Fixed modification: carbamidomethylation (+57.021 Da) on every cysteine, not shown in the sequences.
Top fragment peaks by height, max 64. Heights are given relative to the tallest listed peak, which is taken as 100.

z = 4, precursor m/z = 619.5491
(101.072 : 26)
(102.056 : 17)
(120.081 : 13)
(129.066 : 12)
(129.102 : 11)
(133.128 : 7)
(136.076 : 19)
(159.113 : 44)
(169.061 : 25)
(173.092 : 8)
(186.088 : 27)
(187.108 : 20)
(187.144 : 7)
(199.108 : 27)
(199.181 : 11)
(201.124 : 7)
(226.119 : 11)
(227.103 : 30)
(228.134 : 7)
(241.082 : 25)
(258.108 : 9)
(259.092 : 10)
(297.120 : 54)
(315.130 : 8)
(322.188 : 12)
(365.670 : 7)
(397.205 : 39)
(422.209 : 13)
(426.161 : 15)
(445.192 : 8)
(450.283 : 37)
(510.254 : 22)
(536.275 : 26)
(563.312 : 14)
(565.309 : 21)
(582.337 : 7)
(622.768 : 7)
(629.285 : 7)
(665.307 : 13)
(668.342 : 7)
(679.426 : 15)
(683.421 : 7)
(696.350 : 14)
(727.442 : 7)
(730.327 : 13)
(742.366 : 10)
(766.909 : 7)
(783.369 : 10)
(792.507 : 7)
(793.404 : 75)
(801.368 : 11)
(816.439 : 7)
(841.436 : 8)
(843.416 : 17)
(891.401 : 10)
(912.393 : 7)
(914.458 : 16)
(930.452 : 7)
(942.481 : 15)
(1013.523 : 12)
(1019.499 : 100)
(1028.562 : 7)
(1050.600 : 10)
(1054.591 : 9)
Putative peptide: EGQEATCSRPQIVPEPMDFRK
Estimated probability: 0.90
Modifications: only the fixed ones | Calculated mass: 2474.1682 Da | Precursor mass error: -0.4 ppm | Share of listed intensity explained: 55% | Cleavages seen: 7 of 20 | From protein: Nuclear autoantigen Sp-100 (SP100, P23497) | Location: 367-387 | Species: Homo sapiens | Order not shown by the fragments: E1-Q3, E4-Q11, I12-V13, P14-E15, F19-K21
Explained peaks: imm. Q 101.072; a1 102.056; imm. F 120.081; y1-H2O 129.102; b2-H2O 169.061; int AT 173.092; int GQ 186.088; int PE-CO 199.108; int PQ 226.119; int PE 227.103; int QE 258.108; b3-H2O 297.120; b3 315.130; y6++ 397.205; b4-H2O 426.161; y3 450.283; y8++ 510.254; y4 565.309; b11++ 622.768; y5 696.350; y6 793.404; y8 1019.499

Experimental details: Sample: Homo sapiens. The sample: material: cultured cells; method: SILAC triplex (light, medium, heavy), Q Exactive HCD DDA; mixed cell types: embryonic stem cells, embryonic stem cell-derived MSC, bone marrow-derived MSC; extract: chromatin-bound protein fraction; fraction: 2. Protease: trypsin. Frag. method: HCD.